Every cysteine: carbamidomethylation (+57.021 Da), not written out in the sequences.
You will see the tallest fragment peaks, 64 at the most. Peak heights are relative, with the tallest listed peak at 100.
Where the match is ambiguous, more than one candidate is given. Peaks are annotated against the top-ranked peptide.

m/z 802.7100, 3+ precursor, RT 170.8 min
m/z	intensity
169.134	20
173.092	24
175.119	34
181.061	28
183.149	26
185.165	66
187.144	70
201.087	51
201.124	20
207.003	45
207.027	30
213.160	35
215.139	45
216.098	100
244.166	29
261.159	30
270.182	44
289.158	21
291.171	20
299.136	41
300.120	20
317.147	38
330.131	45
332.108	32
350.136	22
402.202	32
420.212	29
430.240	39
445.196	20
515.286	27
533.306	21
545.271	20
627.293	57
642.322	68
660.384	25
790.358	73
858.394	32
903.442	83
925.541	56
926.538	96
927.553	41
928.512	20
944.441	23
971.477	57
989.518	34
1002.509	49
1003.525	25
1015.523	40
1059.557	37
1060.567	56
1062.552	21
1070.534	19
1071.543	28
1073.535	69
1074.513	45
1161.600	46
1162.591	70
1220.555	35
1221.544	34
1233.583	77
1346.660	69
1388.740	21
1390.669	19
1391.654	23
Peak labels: 216.098: b2 | 903.442: y7 | 1233.583: y10 | 790.358: y6 | 1346.660: y11 | 627.293: y5 | 1002.509: y8 | 299.136: b3-H2O | 317.147: b3 | 175.119: y1 | 289.158: y2 | 300.120: b3-NH3
Call: SQTLDAETDVLCAVLYSNHNR, probability 99%
PTMs: only the fixed ones | Elemental formula: C100H160N30O37S | Calculated monoisotopic mass: 2405.1281 Da | Share of listed intensity explained: 26% | Source protein: Nucleolus and neural progenitor protein (NEPRO, Q6NW34) | Position in protein: 55-75 | Observed mass: 2405.108 Da | Order not shown by the fragments: S1-Q2, L4-V10, C12-A13, S17-H19

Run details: The sample derives from Homo sapiens. Sample details: strain: OVISE; material: cultured cells; genotype: ARID1A mutant with tet-inducible wild-type ARID1A; treatment: doxycycline (ARID1A induction); dose: 1 µg/ml; time: 96 h; medium: RPMI 1640 with 10% fetal calf serum. Protein cleavage by trypsin. Fragmentation | HCD.